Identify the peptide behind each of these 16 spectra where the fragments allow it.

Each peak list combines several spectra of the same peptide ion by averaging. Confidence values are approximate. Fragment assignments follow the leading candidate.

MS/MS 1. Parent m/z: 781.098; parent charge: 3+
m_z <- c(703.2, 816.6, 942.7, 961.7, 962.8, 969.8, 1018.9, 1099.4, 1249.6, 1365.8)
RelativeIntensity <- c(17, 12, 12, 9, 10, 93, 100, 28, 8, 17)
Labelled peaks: y14(2+) = 969.8, b5 = 816.6, b9 or y9 = 1365.8
Possible peptides:
1) (itraq8)-VSPVEC(cam)FLEK(itraq8)PNTGR - 0.60
2) another sequence or form - 0.40

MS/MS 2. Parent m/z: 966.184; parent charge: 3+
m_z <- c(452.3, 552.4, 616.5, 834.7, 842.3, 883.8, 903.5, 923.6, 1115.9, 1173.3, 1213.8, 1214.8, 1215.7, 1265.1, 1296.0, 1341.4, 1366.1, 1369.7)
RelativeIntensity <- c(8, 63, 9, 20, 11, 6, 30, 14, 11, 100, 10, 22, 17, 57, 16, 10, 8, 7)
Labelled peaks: y2 = 552.4, b1 = 452.3, b14(2+) = 1115.9, b15(2+) = 1173.3, b16-H2O(2+) or y16-NH3(2+) = 1214.8
Possible peptides:
1) (itraq8)-M(ox)EVATDEDFTPIK(itraq8)QDTK(itraq8) - 0.60
2) another sequence or form - 0.40

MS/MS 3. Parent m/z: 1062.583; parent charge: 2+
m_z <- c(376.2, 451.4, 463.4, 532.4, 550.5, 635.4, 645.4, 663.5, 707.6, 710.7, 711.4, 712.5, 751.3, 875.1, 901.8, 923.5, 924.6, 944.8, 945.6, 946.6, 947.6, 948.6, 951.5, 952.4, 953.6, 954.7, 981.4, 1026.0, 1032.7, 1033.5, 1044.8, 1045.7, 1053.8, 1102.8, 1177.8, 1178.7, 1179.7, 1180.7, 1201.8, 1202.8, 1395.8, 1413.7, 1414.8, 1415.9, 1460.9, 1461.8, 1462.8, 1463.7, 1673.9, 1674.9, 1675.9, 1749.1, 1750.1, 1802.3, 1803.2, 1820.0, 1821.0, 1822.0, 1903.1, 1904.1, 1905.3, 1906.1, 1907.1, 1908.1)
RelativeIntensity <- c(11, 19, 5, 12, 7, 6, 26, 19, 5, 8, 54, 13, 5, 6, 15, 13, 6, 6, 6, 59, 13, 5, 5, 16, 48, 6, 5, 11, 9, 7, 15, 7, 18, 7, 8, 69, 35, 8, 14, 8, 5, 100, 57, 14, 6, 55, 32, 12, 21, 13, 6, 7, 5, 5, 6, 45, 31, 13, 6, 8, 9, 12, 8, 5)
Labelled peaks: y1 = 451.4, y3 = 711.4, y5 = 923.5, y7 = 1178.7, y10 = 1461.8, y13 = 1749.1, y13(2+) = 875.1, b1 = 376.2, b2 = 463.4, b3 = 550.5, b4 = 663.5, b7 = 946.6, b8 = 1102.8, b9 = 1201.8, b11 = 1413.7, b13 = 1673.9, b3-H2O = 532.4, b4-H2O = 645.4, b11-H2O = 1395.8, a4 = 635.4, p-H2O(2+) = 1053.8, y3 iso1 = 712.5, y5 iso1 = 924.6, b7 iso1 = 947.6, y7 iso1 = 1179.7, b9 iso1 = 1202.8, b11 iso1 = 1414.8, y10 iso1 = 1462.8, b13 iso1 = 1674.9, y13 iso1 = 1750.1
Possible peptides:
1) (itraq8)-ASSIPADRVPDMEK(itraq8) - 0.99
PTMs: an iTRAQ 8-plex tag on the N-terminus and an iTRAQ 8-plex tag on K14
From protein: Cytochrome b6-f complex iron-sulfur subunit, chloroplastic (petC, Q9ZR03)

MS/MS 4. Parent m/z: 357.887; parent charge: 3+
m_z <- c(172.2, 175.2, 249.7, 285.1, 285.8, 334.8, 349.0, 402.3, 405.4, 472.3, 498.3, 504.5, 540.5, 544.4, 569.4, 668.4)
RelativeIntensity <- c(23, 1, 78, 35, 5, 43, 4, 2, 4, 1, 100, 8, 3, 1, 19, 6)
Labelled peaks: y1 = 175.2, y4 = 498.3, y4(2+) = 249.7, y5 = 569.4, y5(2+) = 285.1, y6 = 668.4, y6(2+) = 334.8
Possible peptides:
1) (itraq8)-VVAPPER - 0.99
PTMs: an iTRAQ 8-plex tag on the N-terminus

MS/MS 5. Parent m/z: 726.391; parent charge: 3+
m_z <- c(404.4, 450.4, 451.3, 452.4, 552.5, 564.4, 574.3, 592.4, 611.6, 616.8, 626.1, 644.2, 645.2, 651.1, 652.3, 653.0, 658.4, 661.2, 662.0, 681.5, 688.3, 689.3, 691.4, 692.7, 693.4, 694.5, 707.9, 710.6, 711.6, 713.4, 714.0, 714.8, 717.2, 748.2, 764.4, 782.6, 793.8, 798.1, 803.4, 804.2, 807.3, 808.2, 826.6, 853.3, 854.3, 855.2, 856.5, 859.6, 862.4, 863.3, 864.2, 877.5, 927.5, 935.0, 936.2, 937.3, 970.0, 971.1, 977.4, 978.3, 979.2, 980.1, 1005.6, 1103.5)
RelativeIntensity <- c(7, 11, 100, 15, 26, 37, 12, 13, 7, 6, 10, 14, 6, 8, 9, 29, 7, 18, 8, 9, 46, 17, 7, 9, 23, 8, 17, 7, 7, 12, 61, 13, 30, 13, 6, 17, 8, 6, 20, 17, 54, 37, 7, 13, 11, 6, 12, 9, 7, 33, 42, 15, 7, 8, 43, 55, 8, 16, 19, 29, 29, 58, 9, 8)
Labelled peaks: y1 = 451.3, y2 = 564.4, y4 = 856.5, y5 = 927.5, y8(2+) = 651.1, y11(2+) = 793.8, b3 = 592.4, b4 = 693.4, b6 = 877.5, b8 = 1103.5, b8(2+) = 552.5, b9(2+) = 626.1, b12(2+) = 807.3, b13(2+) = 864.2, y3-NH3 = 710.6, b3-H2O = 574.3, b9-H2O(2+) = 616.8, b11-H2O(2+) = 717.2, y1 iso1 = 452.4
Possible peptides:
1) (itraq8)-SAETPSPEFAEYIK(itraq8) - 0.99
PTMs: an iTRAQ 8-plex tag on the N-terminus and an iTRAQ 8-plex tag on K14
From protein: Phosphoethanolamine N-methyltransferase 2 (NMT2, Q944H0)

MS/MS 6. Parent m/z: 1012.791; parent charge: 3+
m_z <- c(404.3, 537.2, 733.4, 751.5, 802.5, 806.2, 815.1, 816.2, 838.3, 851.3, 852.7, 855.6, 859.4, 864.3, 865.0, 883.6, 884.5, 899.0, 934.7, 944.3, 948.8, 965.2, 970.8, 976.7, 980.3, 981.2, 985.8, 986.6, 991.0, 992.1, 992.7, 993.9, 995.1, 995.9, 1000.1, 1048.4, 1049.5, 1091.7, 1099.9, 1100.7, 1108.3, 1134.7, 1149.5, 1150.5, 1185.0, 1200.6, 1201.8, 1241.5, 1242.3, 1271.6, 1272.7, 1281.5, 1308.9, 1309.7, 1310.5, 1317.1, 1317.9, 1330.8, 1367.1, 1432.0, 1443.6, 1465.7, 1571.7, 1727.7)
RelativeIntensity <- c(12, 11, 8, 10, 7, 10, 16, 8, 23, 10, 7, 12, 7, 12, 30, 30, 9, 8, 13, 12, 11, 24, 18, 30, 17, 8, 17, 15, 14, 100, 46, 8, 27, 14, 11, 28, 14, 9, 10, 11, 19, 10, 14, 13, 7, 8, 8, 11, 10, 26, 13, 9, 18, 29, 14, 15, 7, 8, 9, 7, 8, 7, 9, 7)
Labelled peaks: y4 = 537.2, y6 = 751.5, y7 = 838.3, y9 = 1048.4, y10 = 1149.5, y11 = 1309.7, y13 = 1465.7, y13(2+) = 733.4, y16(2+) = 883.6, y17(2+) = 965.2, y22(2+) = 1201.8, y23(2+) = 1281.5, y24(2+) = 1317.1, b1 = 404.3, b6 = 980.3, b8 = 1108.3, b9 = 1271.6, b11 = 1443.6, b12 = 1571.7, b13(2+) = 815.1, b14 = 1727.7, b14(2+) = 864.3, b15(2+) = 944.3, b16(2+) = 995.1, b18(2+) = 1099.9, b22(2+) = 1330.8, b24(2+) = 1432.0, b14-H2O(2+) = 855.6, b16-H2O(2+) = 985.8, b19-H2O(2+) = 1134.7, b20-H2O(2+) = 1185.0, b21-H2O(2+) = 1241.5, b6 iso1 = 981.2, y9 iso1 = 1049.5, y10 iso1 = 1150.5, b9 iso1 = 1272.7, y11 iso1 = 1310.5
Possible peptides:
1) (itraq8)-VAC(cam)C(cam)GQGAYN(deam)GQGVC(cam)TPLSTLC(cam)SDR - 0.85
2) (itraq8)-VAC(cam)C(cam)GQGAYNGQ(deam)GVC(cam)TPLSTLC(cam)SDR - 0.10
The fragments leave the site open.
PTMs: an iTRAQ 8-plex tag on the N-terminus, carbamidomethylation on C3, carbamidomethylation on C4, deamidation on N10, carbamidomethylation on C15 and carbamidomethylation on C22
From protein: GDSL esterase/lipase At4g28780 (At4g28780, Q9SVU5)

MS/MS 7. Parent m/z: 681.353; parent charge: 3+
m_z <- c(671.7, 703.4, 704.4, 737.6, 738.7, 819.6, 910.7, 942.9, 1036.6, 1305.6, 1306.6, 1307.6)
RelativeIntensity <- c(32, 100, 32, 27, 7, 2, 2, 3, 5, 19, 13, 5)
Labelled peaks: y6 = 703.4, y11 = 1305.6, b1 = 737.6, y6 iso1 = 704.4, b1 iso1 = 738.7, y11 iso1 = 1306.6
Possible peptides:
1) (itraq8)-K(itraq8)PC(cam)ETDPSSEQR - 0.60
2) another sequence or form - 0.40

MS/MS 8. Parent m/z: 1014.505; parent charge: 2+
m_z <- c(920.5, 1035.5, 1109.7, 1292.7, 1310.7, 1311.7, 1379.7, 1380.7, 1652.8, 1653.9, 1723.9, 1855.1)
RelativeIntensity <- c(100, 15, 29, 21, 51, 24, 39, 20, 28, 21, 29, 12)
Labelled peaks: y8 = 920.5, y9 = 1035.5, y12 = 1292.7, y13 = 1379.7, y16 = 1652.8, b11 = 1310.7, b11 iso1 = 1311.7, y13 iso1 = 1380.7, y16 iso1 = 1653.9
Possible peptides:
1) (itraq8)-ASSVSSAVDSDSLVEDR - 0.90
PTMs: an iTRAQ 8-plex tag on the N-terminus
From protein: ABC transporter I family member 6, chloroplastic (ABCI6, Q9CAF5)

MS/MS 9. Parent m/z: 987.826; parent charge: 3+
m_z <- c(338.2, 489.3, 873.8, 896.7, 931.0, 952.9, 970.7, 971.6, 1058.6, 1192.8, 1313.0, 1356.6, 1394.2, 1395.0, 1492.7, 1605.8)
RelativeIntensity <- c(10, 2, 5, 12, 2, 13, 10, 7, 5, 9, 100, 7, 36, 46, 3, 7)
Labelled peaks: y2 = 338.2, y11 = 1356.6, b11 = 1492.7, b12 = 1605.8, b14(2+) = 896.7, b15(2+) = 952.9, b21(2+) = 1313.0, b22(2+) = 1394.2
Possible peptides:
1) (itraq8)-DLESAEQLSSQIGELFDESQIYR - 0.60
2) another sequence or form - 0.40

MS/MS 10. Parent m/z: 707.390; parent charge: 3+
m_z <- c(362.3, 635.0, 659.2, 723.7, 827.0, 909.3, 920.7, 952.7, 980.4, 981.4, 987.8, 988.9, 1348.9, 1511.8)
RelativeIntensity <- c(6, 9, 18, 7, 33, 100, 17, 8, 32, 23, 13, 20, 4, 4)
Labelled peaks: y9(2+) = 659.2, y10(2+) = 723.7, b1 = 362.3, b10(2+) = 827.0
Possible peptides:
1) (itraq8)-GLAEEDK(itraq8)TAEHGVR - 0.90
PTMs: an iTRAQ 8-plex tag on the N-terminus and an iTRAQ 8-plex tag on K7
From protein: Lipoxygenase 2, chloroplastic (LOX2, P38418)

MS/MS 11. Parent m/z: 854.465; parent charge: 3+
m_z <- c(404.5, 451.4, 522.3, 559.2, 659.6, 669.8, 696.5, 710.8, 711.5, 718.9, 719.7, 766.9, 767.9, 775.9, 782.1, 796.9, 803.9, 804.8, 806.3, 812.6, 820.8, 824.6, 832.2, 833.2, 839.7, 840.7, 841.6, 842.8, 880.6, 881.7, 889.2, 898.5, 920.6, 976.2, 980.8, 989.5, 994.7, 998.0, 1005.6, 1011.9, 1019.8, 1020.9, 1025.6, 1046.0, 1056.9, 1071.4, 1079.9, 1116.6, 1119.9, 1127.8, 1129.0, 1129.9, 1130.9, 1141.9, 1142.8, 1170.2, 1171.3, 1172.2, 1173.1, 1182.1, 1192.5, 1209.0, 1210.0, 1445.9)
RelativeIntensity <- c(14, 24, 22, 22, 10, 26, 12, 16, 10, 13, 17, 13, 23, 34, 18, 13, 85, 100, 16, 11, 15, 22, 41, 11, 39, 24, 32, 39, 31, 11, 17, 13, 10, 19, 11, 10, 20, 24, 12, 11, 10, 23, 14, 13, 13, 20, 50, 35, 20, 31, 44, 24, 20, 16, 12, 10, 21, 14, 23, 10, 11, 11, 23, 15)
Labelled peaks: y1 = 451.4, y2 = 522.3, y3 = 659.6, y4 = 806.3, y5 = 920.6, y7 = 1116.6, y10(2+) = 710.8, y13(2+) = 841.6, y16(2+) = 998.0, y17(2+) = 1079.9, b1 = 404.5, b5 = 880.6, b7 = 994.7, b8 = 1141.9, b11 = 1445.9, b16(2+) = 1020.9, y12-H2O(2+) = 803.9, b13-H2O(2+) or y12(2+) = 812.6, b5 iso1 = 881.7, b8 iso1 = 1142.8
Possible peptides:
1) (itraq8)-VYSLIGGFC(cam)GSPVNFHAK(itraq8) - 0.99
PTMs: an iTRAQ 8-plex tag on the N-terminus, carbamidomethylation on C9 and an iTRAQ 8-plex tag on K18
From protein: Puromycin-sensitive aminopeptidase (MPA1, Q8H0S9)

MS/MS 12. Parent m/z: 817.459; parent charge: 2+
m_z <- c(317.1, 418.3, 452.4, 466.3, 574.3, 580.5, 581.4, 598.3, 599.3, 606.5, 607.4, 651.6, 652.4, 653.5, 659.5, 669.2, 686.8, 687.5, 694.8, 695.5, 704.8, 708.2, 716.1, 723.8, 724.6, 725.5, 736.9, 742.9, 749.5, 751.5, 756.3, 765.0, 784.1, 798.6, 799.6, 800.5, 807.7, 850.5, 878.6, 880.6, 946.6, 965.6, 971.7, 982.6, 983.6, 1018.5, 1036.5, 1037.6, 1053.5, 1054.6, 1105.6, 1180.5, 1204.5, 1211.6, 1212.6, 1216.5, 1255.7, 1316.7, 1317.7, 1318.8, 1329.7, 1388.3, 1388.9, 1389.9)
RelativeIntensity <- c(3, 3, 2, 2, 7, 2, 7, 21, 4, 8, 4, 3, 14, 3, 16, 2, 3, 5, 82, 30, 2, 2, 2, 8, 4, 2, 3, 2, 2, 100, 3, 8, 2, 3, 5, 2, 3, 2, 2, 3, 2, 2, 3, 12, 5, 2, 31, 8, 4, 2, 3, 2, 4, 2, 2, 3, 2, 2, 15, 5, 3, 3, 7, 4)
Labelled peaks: y3 = 317.1, y6 = 598.3, y8 = 756.3, y10 = 982.6, y11 = 1053.5, y12 = 1216.5, b1 = 418.3, b3 = 652.4, b4 = 749.5, b6 = 965.6, b7 = 1036.5, b9 = 1204.5, b10 = 1317.7, b7-H2O = 1018.5, a5 = 850.5, a8 = 1105.6, y6 iso1 = 599.3, b3 iso1 = 653.5, y10 iso1 = 983.6, b7 iso1 = 1037.6, y11 iso1 = 1054.6, b10 iso1 = 1318.8
Possible peptides:
1) (itraq8)-LYAPESAPALALN - 0.99
PTMs: an iTRAQ 8-plex tag on the N-terminus
From protein: Photosystem I reaction center subunit III, chloroplastic (PSAF, Q9SHE8)

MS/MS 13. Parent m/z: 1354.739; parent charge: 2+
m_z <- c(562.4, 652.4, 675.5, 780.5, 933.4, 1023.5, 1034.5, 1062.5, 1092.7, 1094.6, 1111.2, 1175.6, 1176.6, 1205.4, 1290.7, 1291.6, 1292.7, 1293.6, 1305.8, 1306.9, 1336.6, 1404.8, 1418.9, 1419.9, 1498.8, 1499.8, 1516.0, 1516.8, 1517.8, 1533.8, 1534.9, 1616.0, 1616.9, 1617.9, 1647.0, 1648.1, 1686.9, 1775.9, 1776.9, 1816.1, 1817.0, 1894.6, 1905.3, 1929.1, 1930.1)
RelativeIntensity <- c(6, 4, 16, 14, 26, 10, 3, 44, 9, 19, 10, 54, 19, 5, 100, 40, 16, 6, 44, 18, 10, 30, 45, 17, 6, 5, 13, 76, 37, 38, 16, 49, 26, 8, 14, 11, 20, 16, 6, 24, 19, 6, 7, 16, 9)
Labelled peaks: y4 = 780.5, y9 = 1305.8, y10 = 1418.9, y11 = 1533.8, y12 = 1647.0, y13 = 1775.9, y14 = 1905.3, b3 = 675.5, b5 = 933.4, b6 = 1062.5, b7 = 1175.6, b8 = 1290.7, b10 = 1516.8, b11 = 1616.0, b12 = 1686.9, b13 = 1816.1, b14 = 1929.1, y2-H2O = 562.4, b10-H2O = 1498.8, a6 = 1034.5, b7 iso1 = 1176.6, b8 iso1 = 1291.6, y9 iso1 = 1306.9, y10 iso1 = 1419.9, b10 iso1 = 1517.8, y11 iso1 = 1534.9, b11 iso1 = 1616.9, y12 iso1 = 1648.1, y13 iso1 = 1776.9, b13 iso1 = 1817.0, b14 iso1 = 1930.1
Possible peptides:
1) (itraq8)-QLEEEEIDIIVAEIEAEK(itraq8) - 0.99
PTMs: an iTRAQ 8-plex tag on the N-terminus and an iTRAQ 8-plex tag on K18
From protein: Proteasome subunit alpha type-7-A (PAD1, P30186)

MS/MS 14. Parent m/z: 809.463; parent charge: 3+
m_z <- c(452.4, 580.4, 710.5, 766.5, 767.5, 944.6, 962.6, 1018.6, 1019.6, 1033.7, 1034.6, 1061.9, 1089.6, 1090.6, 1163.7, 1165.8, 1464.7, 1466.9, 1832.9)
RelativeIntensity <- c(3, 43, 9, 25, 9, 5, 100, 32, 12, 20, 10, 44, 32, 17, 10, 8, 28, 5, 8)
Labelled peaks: y2 = 580.4, y4 = 766.5, y6 = 962.6, y7 = 1033.7, b10 = 1165.8, b13 = 1464.7, y6-H2O = 944.6, b5-H2O = 710.5, y4 iso1 = 767.5, y7 iso1 = 1034.6
Possible peptides:
1) (itraq8)-APPASPPTAAVEAPVSVEK(itraq8) - 0.90
PTMs: an iTRAQ 8-plex tag on the N-terminus and an iTRAQ 8-plex tag on K19
From protein: Dihydrolipoyllysine-residue acetyltransferase component 5 of pyruvate dehydrogenase complex, chloroplastic (EMB3003, Q9C8P0)

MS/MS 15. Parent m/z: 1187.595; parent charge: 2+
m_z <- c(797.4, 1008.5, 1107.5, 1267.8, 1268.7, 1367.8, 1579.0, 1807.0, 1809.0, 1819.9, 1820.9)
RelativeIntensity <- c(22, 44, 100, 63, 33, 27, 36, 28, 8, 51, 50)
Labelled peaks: y8 = 1008.5, y9 = 1107.5, y16 = 1819.9, b9 = 1267.8, b12 = 1579.0, b14 = 1807.0, b9 iso1 = 1268.7, y16 iso1 = 1820.9
Possible peptides:
1) (itraq8)-HLPVSNISDVPDLDDDYR - 0.90
PTMs: an iTRAQ 8-plex tag on the N-terminus
From protein: 1-aminocyclopropane-1-carboxylate oxidase 4 (ACO4, Q06588)

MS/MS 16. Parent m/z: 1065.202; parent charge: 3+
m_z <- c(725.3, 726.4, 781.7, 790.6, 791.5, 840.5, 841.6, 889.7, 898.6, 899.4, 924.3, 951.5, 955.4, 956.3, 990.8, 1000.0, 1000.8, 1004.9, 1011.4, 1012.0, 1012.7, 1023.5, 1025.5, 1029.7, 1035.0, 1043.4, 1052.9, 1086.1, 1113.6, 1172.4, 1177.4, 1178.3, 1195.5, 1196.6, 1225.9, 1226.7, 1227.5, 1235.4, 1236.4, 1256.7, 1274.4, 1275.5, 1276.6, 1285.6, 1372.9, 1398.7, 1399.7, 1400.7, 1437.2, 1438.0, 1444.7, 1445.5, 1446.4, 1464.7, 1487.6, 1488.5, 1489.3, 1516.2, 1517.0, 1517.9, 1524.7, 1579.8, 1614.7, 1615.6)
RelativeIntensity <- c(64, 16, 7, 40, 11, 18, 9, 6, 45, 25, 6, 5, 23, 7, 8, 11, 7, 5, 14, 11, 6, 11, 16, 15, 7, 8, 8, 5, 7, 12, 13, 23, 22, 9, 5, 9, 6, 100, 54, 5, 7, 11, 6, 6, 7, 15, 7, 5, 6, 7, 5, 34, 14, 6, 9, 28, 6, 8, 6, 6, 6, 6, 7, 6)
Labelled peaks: y4 = 725.3, y5 = 840.5, y7 = 1025.5, y8 = 1172.4, y9 = 1285.6, y10 = 1398.7, y12 = 1614.7, y15(2+) = 1000.0, y17(2+) = 1086.1, b5 = 924.3, b6 = 1023.5, b8 = 1195.5, b10 = 1464.7, b11 = 1579.8, b11(2+) = 790.6, b13(2+) = 898.6, b14(2+) = 955.4, b15(2+) = 1011.4, b17(2+) = 1113.6, b19(2+) = 1235.4, b18(2+) or b8-H2O = 1177.4, y4 iso1 = 726.4, y5 iso1 = 841.6, b8 iso1 = 1196.6, y10 iso1 = 1399.7, y12 iso1 = 1615.6
Possible peptides:
1) (itraq8)-SQIC(cam)MVGDRLDTDILFGQN(deam)GGC(cam)K(itraq8) - 0.99
PTMs: an iTRAQ 8-plex tag on the N-terminus, carbamidomethylation on C4, deamidation on N19, carbamidomethylation on C22 and an iTRAQ 8-plex tag on K23

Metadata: The biological source of the sample is Arabidopsis thaliana. Fragmentation used: CID. Expect fragment mass errors of up to 0.5 m/z.